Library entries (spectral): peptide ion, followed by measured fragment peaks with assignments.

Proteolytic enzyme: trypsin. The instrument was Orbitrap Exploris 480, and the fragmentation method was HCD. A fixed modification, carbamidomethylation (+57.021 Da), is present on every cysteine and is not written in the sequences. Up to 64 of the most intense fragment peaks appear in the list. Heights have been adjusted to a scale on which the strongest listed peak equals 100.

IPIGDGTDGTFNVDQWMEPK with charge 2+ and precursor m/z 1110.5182
    129.102: 6.6 "y1-H2O"
    147.113: 6.6 "y1"
    159.092: 16.2 "W immonium"
    183.149: 29.4 "a2"
    211.144: 43.8 "b2"
    226.155: 11.6 "y2-H2O"
    244.165: 100.0 "y2"
    268.165: 6.0 "internal PIG"
    324.228: 11.8 "b3"
    355.197: 20.8 "y3-H2O"
    373.208: 11.6 "y3"
    381.248: 7.7 "b4"
    383.192: 15.2 "internal PIGD"
    447.168: 3.7 "internal WME"
    496.277: 15.1 "b5"
    504.248: 15.3 "y4"
    523.250: 3.3
    553.298: 3.9 "b6"
    654.349: 5.1 "b7"
    656.287: 9.8
    690.331: 14.5 "y5"
    769.372: 24.8 "b8"
    801.366: 3.8 "y6-NH3"
    818.386: 21.2 "y6"
    859.408: 4.1
    927.441: 5.8 "b10"
    933.414: 19.7 "y7"
    948.911: 4.8 "y17²⁺"
    949.409: 6.7 "y17²⁺ iso1"
    1032.483: 9.3 "y8"
    1044.984: 4.9
    1045.465: 9.8 "y19-NH3²⁺"
    1045.953: 5.0
    1053.981: 37.5 "y19²⁺"
    1074.510: 5.0 "b11"
    1075.491: 5.0
    1101.520: 12.2 "p-H2O²⁺"
    1102.012: 18.8 "p-NH3²⁺"
    1102.983: 3.9
    1104.562: 3.3
    1146.525: 15.7 "y9"
    1174.542: 3.6
    1188.552: 6.2 "b12"
    1287.620: 8.4 "b13"
    1289.586: 4.9
    1293.590: 13.9 "y10"
    1394.642: 5.6 "y11"
    1402.651: 11.9 "b14"
    1451.663: 25.7 "y12"
    1530.708: 10.2 "b15"
    1566.694: 12.4 "y13"
    1667.742: 6.0 "y14"
    1717.785: 3.5
    1724.768: 14.3 "y15"
    1725.749: 13.0
    1726.730: 5.2
    1839.795: 5.0 "y16"
    1847.813: 4.1 "b17"
    1863.789: 3.9
    1896.759: 17.9
    1898.795: 8.3
    1976.866: 8.5 "b18"
    1977.869: 12.1 "b18 iso1"
    2009.889: 8.0 "y18"
Confidence: 99%

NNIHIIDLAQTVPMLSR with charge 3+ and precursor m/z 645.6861
    101.071: 15.3 "Q immonium"
    102.055: 6.0
    104.053: 6.8 "M immonium"
    120.081: 58.7
    129.102: 17.2
    130.065: 10.7
    136.076: 27.5
    147.113: 9.3
    159.092: 35.8
    170.060: 10.6
    173.129: 6.5
    175.118: 14.6 "y1"
    185.165: 16.7
    199.180: 28.3
    201.124: 8.7
    212.102: 13.7
    213.160: 15.9
    227.175: 12.4
    229.095: 6.2 "b2"
    229.119: 6.1
    273.134: 31.2
    278.152: 6.8
    301.128: 20.3
    302.168: 12.1 "y5²⁺"
    359.121: 7.7
    385.259: 6.6
    414.214: 6.2
    514.299: 7.1
    529.239: 6.8
    543.326: 43.4
    592.321: 8.2 "b5"
    603.328: 100.0 "y5"
    608.327: 7.4 "b11-H2O²⁺"
    617.325: 7.3 "b11²⁺"
    627.377: 8.1
    649.368: 30.5
    656.408: 17.9
    702.402: 12.1 "y6"
    762.452: 9.7
    769.500: 10.8
    770.494: 21.3
    771.456: 19.6
    783.400: 7.1
    803.449: 18.8 "y7"
    813.464: 9.9
    820.428: 18.6 "b7"
    827.458: 7.8
    854.476: 17.2
    874.470: 6.5
    877.478: 33.3
    899.540: 10.3
    914.504: 15.6
    931.500: 8.6 "y8"
    933.515: 20.2 "b8"
    985.560: 9.8
    986.569: 28.4
    990.558: 28.9
    1004.554: 22.1 "b9"
    1049.542: 10.7
    1077.574: 14.0
    1122.660: 6.3
    1123.668: 12.8
    1124.673: 13.2
    1190.675: 6.4
Confidence: 99%

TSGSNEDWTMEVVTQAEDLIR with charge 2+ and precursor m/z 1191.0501
    175.119: 32.2 "y1"
    217.134: 4.3
    268.166: 4.8
    288.204: 7.7 "y2"
    360.198: 92.8
    401.286: 14.2 "y3"
    411.594: 5.3
    447.183: 5.6 "b5"
    475.227: 77.9
    516.312: 11.8 "y4"
    559.199: 6.0 "b6-NH3"
    576.224: 10.8 "b6"
    645.358: 14.9 "y5"
    656.221: 6.9
    673.240: 6.7 "b7-H2O"
    687.271: 5.4
    691.245: 26.4 "b7"
    704.297: 34.7
    716.401: 32.7 "y6"
    772.309: 5.2
    774.285: 4.7
    813.347: 5.7
    831.339: 7.8
    842.302: 6.5
    844.454: 25.9 "y7"
    859.330: 12.4 "b8-H2O"
    860.306: 14.0 "b8-NH3"
    877.332: 15.2 "b8"
    902.396: 5.8
    942.357: 5.8
    945.502: 76.7 "y8"
    960.368: 7.2 "b9-H2O"
    961.374: 10.4
    978.378: 9.5 "b9"
    999.408: 5.5
    1016.426: 7.1
    1034.438: 6.4
    1044.570: 83.8 "y9"
    1045.556: 27.6
    1091.416: 6.9 "b10-H2O"
    1092.390: 5.5 "b10-NH3"
    1109.407: 7.3 "b10"
    1130.514: 6.0
    1139.534: 6.1
    1143.633: 54.5 "y10"
    1156.519: 8.8
    1172.548: 29.4
    1173.521: 100.0
    1182.053: 5.5 "p-H2O²⁺"
    1195.580: 7.9
    1220.440: 6.0 "b11-H2O"
    1238.475: 11.6 "b11"
    1272.679: 56.2 "y11"
    1319.512: 8.1 "b12-H2O"
    1337.555: 7.1
    1403.719: 56.9 "y12"
    1418.625: 7.1
    1436.578: 8.1 "b13"
    1504.759: 75.7 "y13"
    1690.843: 30.9 "y14"
    1692.808: 5.9
    1805.893: 20.5 "y15"
    1853.586: 4.9
    1934.828: 6.5
Confidence: 99%